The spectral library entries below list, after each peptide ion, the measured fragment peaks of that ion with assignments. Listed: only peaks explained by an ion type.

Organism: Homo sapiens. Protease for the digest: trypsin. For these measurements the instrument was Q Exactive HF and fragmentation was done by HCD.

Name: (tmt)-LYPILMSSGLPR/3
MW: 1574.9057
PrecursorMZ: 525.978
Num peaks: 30
112.087 2 Imm-R-NH3
136.076 8 Imm-Y
158.093 6 y1-NH3
175.119 11 y1
183.149 3 PI-CO internal
211.144 2 PI internal
214.082 5 SSG-H2O internal
217.137 4 LM-CO internal
230.170 25 tag ion
232.093 3 SSG internal
245.132 2 LM internal
255.145 37 y2-NH3
272.172 12 y2
315.259 14 a1
343.254 43 b1
385.256 2 y3
442.277 14 y4
478.323 9 a2
506.318 100 b2
529.310 15 y5
598.332 2 y6-H2O
603.371 13 b3
616.341 34 y6
688.460 17 a4
716.455 38 b4
729.370 3 y7-H2O
747.382 19 y7
801.543 3 a5
829.539 8 b5
860.466 9 y8
Estimated confidence: near certain

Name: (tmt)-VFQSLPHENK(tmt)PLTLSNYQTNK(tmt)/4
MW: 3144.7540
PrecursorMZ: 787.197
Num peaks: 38
110.072 23 Imm-H
120.081 5 Imm-F
136.076 29 Imm-Y
207.124 12 PH-CO internal
230.170 100 tag ion
235.119 24 PH internal
301.244 9 a1
312.192 4 PLT internal
329.238 19 b1
364.161 5 PHE internal
376.276 32 y1
472.308 7 y2-H2O
473.292 5 y2-NH3
476.307 15 b2
490.319 30 y2
519.801 6 b7++
546.984 13 b10+++
573.357 7 y3-H2O
576.370 4 a3
584.321 4 b8++
591.366 54 y3
601.351 8 ENK(tmt) internal
604.366 27 b3
617.029 4 b12+++
641.342 6 b9++
650.712 4 b13+++
663.403 9 a4
673.387 21 b4-H2O
691.397 57 b4
701.414 4 y4-H2O
702.397 14 y4-NH3
719.425 17 y4
776.487 16 a5
804.481 48 b5
819.972 14 b10++
835.461 12 PHENK(tmt) internal
882.489 9 y5
996.529 4 y6
Estimated confidence: near certain

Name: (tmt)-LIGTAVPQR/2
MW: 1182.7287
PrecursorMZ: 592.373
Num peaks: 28
112.087 6 Imm-R-NH3
158.093 7 y1-NH3
175.119 42 y1
198.124 5 PQ-CO internal
226.119 24 PQ internal
230.170 100 tag ion
286.151 8 y2-NH3
315.259 26 a1
325.187 3 VPQ internal
343.198 3 IGTA internal
343.254 34 b1
383.204 40 y3-NH3
400.230 21 y3
428.343 4 a2
456.338 12 b2
499.299 5 y4
513.360 8 b3
570.336 5 y5
586.413 5 a4
596.397 7 b4-H2O
614.408 27 b4
657.450 10 a5
667.434 8 b5-H2O
685.445 49 b5
728.405 20 y7
756.518 5 a6
784.513 19 b6
841.489 24 y8
Estimated confidence: near certain

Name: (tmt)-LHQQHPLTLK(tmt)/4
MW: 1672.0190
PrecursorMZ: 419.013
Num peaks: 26
110.072 100 Imm-H
183.149 20 PL-CO internal
211.144 4 PL internal
230.170 57 tag ion
235.119 4 HP internal
240.660 4 b2++
266.125 3 HQ internal
304.690 11 b3++
313.203 10 y6+++
315.259 18 a1
343.254 26 b1
359.249 3 y1-NH3
360.205 3 b4-NH3++
368.719 14 b4++
376.276 72 y1
394.183 3 HQQ internal
437.248 14 b5++
452.318 6 a2
480.313 28 b2
489.360 36 y2
580.378 5 a3
590.408 28 y3
608.372 25 b3
703.492 4 y4
708.435 8 a4
736.430 37 b4
Estimated confidence: near certain

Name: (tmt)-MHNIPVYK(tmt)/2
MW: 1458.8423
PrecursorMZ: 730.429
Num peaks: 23
110.072 70 Imm-H
136.076 4 Imm-Y
169.134 3 PV-CO internal
197.129 5 PV internal
230.170 95 tag ion
252.109 17 HN internal
333.216 24 a1
361.211 38 b1
365.194 6 HNI internal
376.276 31 y1
470.275 15 a2
498.270 33 b2
539.339 39 y2
584.318 19 a3
612.313 79 b3
638.409 8 y3
697.402 21 a4
725.397 24 b4
735.460 100 y4
848.545 11 y5
921.519 4 b6
962.590 7 y6
1099.648 4 y7
Estimated confidence: near certain